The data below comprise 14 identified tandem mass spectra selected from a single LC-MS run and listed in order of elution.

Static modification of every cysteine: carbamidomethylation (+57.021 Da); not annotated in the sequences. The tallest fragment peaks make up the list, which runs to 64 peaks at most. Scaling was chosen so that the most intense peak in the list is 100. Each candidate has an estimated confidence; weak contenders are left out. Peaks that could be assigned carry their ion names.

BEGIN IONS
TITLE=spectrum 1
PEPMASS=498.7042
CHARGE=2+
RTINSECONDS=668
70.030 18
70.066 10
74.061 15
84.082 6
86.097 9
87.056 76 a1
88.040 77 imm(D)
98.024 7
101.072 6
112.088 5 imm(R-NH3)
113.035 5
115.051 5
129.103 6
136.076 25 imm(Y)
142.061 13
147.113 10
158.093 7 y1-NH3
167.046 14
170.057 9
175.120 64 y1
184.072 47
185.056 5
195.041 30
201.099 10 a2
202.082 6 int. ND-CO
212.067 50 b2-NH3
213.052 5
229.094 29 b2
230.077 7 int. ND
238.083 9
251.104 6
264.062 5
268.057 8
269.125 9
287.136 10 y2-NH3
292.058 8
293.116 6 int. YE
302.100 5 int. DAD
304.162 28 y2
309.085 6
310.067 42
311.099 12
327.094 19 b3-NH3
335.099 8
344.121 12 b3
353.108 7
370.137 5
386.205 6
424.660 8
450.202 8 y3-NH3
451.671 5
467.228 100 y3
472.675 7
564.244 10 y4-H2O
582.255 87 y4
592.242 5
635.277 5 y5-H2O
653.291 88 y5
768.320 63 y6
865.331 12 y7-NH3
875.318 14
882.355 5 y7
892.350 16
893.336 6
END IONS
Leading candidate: NNDADYER
Probability: 99%
Could also be: none
Mods: none | Share of listed intensity explained: 66% | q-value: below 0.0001 | Order not fixed by the main ion series: none

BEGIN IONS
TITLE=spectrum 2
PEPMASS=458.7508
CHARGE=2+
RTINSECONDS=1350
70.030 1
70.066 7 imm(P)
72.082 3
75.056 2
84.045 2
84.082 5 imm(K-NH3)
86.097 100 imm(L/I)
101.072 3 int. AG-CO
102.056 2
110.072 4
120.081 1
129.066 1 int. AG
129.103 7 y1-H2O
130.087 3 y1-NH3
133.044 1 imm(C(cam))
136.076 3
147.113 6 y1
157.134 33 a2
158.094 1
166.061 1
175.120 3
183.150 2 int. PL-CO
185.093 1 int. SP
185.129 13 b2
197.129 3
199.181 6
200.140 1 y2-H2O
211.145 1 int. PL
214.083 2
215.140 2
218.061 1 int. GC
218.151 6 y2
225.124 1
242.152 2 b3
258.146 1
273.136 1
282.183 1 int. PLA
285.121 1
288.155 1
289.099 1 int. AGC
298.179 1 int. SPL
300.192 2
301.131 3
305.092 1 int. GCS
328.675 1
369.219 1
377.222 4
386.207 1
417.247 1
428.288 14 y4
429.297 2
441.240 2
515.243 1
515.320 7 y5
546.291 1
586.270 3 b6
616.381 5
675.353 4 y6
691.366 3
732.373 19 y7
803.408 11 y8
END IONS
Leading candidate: LAGCSPLAK
Probability: 99%
Could also be: none
Mods: only the fixed ones | Share of listed intensity explained: 79% | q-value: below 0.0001 | Order not fixed by the main ion series: none

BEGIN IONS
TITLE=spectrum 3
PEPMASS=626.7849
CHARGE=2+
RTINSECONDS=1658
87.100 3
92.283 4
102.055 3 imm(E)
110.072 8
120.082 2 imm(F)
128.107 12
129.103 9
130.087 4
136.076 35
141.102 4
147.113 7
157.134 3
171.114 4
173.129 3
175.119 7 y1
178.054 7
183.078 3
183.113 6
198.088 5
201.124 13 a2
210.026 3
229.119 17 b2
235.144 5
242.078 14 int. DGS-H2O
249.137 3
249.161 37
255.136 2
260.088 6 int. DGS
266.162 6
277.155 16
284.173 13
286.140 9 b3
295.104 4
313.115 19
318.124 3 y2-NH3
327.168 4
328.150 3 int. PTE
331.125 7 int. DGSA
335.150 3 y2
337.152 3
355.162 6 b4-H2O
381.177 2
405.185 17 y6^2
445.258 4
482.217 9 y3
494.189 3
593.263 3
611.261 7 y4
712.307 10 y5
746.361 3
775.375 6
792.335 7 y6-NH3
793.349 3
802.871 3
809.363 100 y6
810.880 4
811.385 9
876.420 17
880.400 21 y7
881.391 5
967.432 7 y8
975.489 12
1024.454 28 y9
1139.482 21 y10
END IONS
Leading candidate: IDGSAPTEFCR
Probability: 99%
Could also be: none
Mods: only the fixed ones | Share of listed intensity explained: 51% | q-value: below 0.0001 | Order not fixed by the main ion series: none

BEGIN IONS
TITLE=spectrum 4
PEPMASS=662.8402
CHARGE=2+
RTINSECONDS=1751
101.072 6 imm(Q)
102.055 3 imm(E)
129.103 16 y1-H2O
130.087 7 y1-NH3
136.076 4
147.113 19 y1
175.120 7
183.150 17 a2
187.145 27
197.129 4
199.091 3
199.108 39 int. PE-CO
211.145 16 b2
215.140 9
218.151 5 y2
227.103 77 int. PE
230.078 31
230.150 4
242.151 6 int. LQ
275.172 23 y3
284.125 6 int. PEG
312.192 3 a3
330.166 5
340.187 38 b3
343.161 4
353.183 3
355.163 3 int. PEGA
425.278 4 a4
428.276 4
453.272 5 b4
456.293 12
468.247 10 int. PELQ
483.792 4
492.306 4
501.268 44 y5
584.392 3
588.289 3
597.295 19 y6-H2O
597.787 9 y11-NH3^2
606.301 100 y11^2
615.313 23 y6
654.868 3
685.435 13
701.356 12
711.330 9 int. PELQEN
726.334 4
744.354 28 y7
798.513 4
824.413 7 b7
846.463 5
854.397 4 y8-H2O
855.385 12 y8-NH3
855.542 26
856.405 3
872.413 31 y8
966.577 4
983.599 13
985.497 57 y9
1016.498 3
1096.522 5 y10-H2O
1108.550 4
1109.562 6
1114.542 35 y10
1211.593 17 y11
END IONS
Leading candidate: IPELQENPEGAK
Probability: 99%
Could also be: none
Mods: none | Share of listed intensity explained: 75% | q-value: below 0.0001 | Order not fixed by the main ion series: P8-E9

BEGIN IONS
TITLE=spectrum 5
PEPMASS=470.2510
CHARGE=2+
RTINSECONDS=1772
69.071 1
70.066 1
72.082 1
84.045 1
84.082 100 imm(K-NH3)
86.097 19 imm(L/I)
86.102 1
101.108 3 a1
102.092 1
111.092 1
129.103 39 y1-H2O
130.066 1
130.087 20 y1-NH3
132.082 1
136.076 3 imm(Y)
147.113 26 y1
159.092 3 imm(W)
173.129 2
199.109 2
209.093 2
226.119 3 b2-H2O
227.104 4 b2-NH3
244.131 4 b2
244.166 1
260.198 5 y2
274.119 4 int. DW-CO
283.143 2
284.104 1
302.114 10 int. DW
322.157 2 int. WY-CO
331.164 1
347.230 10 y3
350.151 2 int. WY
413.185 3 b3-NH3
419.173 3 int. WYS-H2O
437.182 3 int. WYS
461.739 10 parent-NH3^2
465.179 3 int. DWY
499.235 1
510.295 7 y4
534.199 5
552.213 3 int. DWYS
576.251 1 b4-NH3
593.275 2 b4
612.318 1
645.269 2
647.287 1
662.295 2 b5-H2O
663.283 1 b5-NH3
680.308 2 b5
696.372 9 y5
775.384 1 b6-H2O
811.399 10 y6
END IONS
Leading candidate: KDWYSIK
Probability: 99%
Could also be: none
Mods: none | Share of listed intensity explained: 90% | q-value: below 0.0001 | Order not fixed by the main ion series: none

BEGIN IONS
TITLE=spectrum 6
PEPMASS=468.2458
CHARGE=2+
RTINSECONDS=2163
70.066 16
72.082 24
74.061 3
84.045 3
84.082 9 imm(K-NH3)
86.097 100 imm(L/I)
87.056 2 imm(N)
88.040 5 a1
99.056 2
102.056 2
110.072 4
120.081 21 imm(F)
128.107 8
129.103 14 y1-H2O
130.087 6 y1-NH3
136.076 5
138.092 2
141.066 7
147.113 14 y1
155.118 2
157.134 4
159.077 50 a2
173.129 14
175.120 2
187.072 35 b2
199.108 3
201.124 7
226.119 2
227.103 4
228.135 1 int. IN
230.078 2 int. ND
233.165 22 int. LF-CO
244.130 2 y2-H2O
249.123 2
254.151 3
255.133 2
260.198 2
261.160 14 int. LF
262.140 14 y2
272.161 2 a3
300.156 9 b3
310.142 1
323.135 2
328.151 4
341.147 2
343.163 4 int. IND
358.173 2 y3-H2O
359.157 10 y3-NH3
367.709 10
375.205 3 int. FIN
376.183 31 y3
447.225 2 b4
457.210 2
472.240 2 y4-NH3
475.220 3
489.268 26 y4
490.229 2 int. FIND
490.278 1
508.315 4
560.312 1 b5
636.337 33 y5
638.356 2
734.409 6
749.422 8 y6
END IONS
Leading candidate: DALFINDK
Probability: 99%
Could also be: none
Mods: none | Share of listed intensity explained: 74% | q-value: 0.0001 | Order not fixed by the main ion series: D1-A2

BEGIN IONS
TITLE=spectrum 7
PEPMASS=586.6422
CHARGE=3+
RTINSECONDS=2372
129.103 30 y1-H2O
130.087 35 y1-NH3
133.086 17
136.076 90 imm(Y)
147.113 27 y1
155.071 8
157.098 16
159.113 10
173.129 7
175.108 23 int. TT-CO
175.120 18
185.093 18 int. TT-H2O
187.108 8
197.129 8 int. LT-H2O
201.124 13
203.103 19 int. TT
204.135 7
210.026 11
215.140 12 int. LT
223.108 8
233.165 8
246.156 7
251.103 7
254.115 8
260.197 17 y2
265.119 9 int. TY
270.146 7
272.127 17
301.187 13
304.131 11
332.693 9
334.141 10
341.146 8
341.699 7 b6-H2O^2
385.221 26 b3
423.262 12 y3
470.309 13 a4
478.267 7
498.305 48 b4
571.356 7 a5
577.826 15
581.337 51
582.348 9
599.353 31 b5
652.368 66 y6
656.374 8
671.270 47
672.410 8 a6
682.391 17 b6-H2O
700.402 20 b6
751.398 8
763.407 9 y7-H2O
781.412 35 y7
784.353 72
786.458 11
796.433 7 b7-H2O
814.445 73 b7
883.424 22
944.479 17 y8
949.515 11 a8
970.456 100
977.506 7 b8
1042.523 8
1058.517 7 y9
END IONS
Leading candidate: RDILTTNYEAGTYLK
Probability: 99%
Could also be: none
Mods: none | Share of listed intensity explained: 55% | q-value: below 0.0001 | Order not fixed by the main ion series: R1-I3, A10-T12

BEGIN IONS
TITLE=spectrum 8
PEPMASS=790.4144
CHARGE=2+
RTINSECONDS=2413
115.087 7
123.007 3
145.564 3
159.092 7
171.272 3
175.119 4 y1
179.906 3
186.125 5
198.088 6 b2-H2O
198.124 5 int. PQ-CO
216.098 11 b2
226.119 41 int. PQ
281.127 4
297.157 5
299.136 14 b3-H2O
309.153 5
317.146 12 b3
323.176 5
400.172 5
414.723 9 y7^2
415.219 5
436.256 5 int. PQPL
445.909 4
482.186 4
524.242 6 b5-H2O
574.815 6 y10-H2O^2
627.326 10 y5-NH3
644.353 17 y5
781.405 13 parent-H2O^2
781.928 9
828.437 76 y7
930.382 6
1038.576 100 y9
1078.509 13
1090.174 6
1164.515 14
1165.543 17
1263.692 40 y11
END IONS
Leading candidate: QSTPQPLPSPPFQR
Probability: 90%
Could also be: none
Mods: none | Share of listed intensity explained: 74% | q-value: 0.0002 | Order not fixed by the main ion series: Q1-S2, P4-Q5, P6-L7, P8-S9, P10-Q13

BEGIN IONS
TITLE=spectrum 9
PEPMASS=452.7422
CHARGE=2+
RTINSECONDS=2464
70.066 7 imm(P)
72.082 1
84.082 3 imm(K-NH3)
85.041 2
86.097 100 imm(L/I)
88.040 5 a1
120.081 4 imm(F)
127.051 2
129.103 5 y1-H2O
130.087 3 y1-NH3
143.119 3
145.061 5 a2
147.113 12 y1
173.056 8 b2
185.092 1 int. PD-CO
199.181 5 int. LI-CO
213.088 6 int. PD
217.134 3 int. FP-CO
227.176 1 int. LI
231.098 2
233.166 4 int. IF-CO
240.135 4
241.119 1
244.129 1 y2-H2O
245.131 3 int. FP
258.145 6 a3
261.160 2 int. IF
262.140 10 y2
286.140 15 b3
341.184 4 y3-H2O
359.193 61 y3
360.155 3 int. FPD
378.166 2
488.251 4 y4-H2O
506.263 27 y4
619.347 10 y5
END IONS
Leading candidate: DGLIFPDK
Probability: 99%
Could also be: none
Mods: none | Share of listed intensity explained: 95% | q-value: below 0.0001 | Order not fixed by the main ion series: D1-G2

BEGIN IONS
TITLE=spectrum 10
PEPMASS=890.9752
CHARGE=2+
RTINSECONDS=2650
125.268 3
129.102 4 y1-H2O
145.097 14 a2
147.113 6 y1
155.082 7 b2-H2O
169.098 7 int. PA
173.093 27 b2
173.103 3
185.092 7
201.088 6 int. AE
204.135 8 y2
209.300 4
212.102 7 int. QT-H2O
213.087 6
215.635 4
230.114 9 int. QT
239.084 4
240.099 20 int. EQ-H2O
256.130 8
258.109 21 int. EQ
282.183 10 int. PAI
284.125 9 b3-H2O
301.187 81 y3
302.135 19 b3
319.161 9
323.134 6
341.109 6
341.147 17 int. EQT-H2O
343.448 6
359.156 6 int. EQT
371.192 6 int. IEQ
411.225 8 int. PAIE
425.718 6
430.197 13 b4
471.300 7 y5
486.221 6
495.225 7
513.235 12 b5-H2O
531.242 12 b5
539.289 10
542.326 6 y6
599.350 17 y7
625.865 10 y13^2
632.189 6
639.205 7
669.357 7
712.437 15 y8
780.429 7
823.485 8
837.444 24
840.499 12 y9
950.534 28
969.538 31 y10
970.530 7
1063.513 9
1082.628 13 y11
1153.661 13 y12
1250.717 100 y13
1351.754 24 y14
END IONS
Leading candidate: TAEQTPAIEQLGAGLPGK
Probability: 99%
Could also be: none
Mods: none | Share of listed intensity explained: 74% | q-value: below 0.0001 | Order not fixed by the main ion series: T1-A2, G14-L15

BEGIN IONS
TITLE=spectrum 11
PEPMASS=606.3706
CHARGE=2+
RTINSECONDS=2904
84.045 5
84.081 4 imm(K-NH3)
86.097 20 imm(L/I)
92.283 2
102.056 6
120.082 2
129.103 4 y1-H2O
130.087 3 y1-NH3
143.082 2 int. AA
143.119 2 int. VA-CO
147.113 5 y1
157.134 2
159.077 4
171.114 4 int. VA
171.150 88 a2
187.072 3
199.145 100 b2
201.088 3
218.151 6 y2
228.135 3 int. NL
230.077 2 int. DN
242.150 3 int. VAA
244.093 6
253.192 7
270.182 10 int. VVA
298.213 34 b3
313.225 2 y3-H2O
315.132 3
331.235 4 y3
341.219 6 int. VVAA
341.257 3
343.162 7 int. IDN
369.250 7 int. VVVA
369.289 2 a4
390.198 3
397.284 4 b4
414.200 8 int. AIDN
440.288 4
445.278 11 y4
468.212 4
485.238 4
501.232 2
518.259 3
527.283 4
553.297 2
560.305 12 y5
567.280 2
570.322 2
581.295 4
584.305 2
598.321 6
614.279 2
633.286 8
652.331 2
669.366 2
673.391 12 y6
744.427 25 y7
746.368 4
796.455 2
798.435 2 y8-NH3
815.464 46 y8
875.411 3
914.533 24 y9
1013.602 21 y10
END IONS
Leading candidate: VVVVAAIDNLAK
Probability: 99%
Could also be: none
Mods: none | Share of listed intensity explained: 81% | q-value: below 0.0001 | Order not fixed by the main ion series: none

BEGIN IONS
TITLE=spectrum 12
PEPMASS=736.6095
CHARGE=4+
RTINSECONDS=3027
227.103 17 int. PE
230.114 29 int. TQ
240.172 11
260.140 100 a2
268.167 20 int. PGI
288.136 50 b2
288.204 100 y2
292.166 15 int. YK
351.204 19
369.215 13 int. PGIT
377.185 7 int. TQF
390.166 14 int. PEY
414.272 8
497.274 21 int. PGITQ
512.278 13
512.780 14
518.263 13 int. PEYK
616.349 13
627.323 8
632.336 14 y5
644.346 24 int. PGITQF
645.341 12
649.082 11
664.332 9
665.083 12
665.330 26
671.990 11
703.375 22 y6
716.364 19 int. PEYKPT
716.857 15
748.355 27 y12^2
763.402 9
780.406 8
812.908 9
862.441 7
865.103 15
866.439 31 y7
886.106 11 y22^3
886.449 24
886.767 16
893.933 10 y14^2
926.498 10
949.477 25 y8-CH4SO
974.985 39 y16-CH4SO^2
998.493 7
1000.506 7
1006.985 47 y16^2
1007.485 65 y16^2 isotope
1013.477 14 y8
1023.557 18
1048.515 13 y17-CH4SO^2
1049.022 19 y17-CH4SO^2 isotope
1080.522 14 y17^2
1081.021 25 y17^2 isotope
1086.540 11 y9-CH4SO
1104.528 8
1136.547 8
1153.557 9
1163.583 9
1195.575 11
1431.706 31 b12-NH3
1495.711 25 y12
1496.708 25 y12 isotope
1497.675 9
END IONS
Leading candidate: TWPGITQFPEYKPTFHM[Oxidation]YATQDLR
Probability: 90%
Could also be: none
Mods: oxidation on M17 | Share of listed intensity explained: 71% | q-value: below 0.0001 | Order not fixed by the main ion series: T1-W2, P3-Q7, P9-E10, Y11-K12, P13-H16, T20-D22, L23-R24

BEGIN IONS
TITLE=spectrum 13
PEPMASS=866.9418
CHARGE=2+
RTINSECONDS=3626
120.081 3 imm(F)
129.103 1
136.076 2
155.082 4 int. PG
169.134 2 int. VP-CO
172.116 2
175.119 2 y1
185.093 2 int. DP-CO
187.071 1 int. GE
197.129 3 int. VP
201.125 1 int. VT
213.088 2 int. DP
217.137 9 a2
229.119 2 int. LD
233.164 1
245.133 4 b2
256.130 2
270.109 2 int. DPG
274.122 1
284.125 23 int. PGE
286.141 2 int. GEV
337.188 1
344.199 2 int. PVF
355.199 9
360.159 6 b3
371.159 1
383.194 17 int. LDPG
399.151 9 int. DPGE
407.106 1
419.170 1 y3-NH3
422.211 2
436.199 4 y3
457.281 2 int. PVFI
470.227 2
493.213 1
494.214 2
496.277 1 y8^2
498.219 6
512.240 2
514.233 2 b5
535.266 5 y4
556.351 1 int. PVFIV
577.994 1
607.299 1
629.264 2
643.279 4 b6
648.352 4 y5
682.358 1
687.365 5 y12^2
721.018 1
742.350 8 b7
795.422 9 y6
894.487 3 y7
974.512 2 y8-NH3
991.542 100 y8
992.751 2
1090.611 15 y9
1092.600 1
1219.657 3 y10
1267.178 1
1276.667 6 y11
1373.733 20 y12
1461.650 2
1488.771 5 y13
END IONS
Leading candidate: MLDPGEVPVFIVTCR
Probability: 99%
Could also be: none
Mods: only the fixed ones | Share of listed intensity explained: 86% | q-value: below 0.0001 | Order not fixed by the main ion series: M1-L2, T13-C14

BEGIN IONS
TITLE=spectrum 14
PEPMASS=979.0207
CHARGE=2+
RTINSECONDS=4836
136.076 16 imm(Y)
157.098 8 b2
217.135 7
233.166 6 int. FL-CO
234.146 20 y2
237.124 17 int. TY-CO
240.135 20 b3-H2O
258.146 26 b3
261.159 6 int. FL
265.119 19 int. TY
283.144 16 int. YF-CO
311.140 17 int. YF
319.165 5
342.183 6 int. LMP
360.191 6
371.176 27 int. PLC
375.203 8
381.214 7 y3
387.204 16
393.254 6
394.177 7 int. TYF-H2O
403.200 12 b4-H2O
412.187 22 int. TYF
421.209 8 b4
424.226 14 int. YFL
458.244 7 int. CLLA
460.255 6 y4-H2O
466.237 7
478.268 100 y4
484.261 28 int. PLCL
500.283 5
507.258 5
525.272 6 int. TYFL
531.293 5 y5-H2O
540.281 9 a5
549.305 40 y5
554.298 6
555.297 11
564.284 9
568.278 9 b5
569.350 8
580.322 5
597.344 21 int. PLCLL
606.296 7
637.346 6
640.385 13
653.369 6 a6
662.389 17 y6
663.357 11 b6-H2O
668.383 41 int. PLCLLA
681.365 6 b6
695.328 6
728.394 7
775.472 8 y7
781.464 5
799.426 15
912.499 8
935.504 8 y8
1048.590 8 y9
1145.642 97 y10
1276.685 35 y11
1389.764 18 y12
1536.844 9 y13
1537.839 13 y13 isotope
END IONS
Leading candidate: GVTYFLMPLCLLAPFSK
Probability: 99%
Could also be: none
Mods: only the fixed ones | Share of listed intensity explained: 82% | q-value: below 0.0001 | Order not fixed by the main ion series: G1-V2, S16-K17

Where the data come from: Origin (species): Fusarium graminearum. Conditions of this sample: extract: stress granule-enriched fraction. Digested with trypsin. Recorded on Q Exactive.